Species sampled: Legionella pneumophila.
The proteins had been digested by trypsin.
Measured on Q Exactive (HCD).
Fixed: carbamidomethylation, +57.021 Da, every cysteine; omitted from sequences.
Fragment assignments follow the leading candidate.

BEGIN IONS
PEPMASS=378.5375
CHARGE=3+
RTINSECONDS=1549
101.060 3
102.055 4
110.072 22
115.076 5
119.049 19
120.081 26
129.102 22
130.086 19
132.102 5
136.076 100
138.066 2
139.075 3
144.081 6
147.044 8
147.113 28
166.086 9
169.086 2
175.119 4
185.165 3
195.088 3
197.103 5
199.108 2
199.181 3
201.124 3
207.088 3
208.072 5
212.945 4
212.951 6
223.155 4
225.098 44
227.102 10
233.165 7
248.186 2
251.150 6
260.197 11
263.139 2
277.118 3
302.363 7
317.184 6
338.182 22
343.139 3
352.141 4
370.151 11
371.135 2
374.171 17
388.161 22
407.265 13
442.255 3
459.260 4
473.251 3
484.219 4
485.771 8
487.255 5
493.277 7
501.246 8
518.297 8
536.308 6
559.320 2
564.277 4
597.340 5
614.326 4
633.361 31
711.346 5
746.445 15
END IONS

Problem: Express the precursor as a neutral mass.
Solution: 1132.591 Da, obtained as 3 × (m/z − 1.00728).

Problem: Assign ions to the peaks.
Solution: 147.113: y1; 260.197: y2; 407.265: y3; 536.308: y4; 633.361: y5; 317.184: y5^2+; 746.445: y6; 442.255: y7^2+; 485.771: y8^2+; 388.161: b3; 501.246: b4; 129.102: y1-H2O; 130.086: y1-NH3; 518.297: y4-H2O; 370.151: b3-H2O; 473.251: a4; 197.103: int(SH-CO); 199.108: int(PE-CO); 207.088: int(SH-H2O); 223.155: int(HL-CO); 225.098: int(SH); 227.102: int(PE); 251.150: int(HL); 277.118: int(EF); 338.182: int(SHL); 374.171: int(PEF); 487.255: int(LPEF); 102.055: Imm-E; 110.072: Imm-H; 120.081: Imm-F; 136.076: Imm-Y

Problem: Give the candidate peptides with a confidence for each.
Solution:
- YSHLPEFIK	99%

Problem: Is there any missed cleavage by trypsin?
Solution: Missed cleavages: none.

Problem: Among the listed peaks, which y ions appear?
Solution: y1, y2, y3, y4, y5, y6, y7 and y8.

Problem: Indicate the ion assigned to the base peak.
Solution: What appears at m/z 136.076 is Imm-Y, namely the immonium ion of tyrosine.

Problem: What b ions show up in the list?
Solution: b3 and b4.